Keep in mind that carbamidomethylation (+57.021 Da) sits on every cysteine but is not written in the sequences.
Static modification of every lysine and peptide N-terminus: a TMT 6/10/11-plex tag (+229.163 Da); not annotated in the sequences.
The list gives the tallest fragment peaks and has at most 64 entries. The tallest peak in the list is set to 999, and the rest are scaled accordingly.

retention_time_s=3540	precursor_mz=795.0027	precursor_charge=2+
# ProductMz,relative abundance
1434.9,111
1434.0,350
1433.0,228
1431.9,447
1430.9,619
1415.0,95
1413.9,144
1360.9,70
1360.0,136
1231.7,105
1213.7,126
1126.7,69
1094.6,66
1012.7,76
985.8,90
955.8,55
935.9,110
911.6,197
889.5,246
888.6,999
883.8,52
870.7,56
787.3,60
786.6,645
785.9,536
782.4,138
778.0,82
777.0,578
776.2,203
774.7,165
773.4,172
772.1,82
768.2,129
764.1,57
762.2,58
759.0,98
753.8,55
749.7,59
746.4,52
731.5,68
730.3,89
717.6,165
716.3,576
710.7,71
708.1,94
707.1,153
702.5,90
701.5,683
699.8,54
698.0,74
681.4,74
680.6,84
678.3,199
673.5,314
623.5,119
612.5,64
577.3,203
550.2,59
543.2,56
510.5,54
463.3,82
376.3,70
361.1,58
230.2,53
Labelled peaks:
m/z 376.3: y1 +K
m/z 463.3: y2 +S
m/z 577.3: y3 +N
m/z 678.3: y4 +T
m/z 888.6: y6 +PI
m/z 623.5: y7^2 +K
m/z 701.5: b2 +NK
m/z 911.6: b4 +PI
m/z 1012.7: b5 +T
m/z 1126.7: b6 +N
m/z 1213.7: b7 +S
m/z 870.7: y6-H2O
m/z 673.5: a2
m/z 785.9: p-H2O^2
m/z 702.5: b2 M+1
m/z 889.5: y6 M+1
Ranking: {"NKPITNSK": "near certain, 99%"}
Theoretical neutral mass: 1587.9917 Da
Intensity explained: 36%
Cleavages seen: 6 of 7
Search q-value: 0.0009
Taxon: Homo sapiens
Residues the ladder does not order: P3-I4

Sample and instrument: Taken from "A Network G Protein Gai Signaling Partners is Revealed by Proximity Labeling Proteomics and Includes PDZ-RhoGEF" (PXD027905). The sample was prepared from Homo sapiens. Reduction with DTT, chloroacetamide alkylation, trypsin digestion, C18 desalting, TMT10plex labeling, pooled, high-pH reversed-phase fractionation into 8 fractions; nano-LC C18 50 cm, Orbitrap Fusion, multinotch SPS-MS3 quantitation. Proteolysis: trypsin. Note that the data were acquired on Orbitrap Fusion with CID fragmentation. Fragment masses are of low resolution, good to about 0.5 m/z.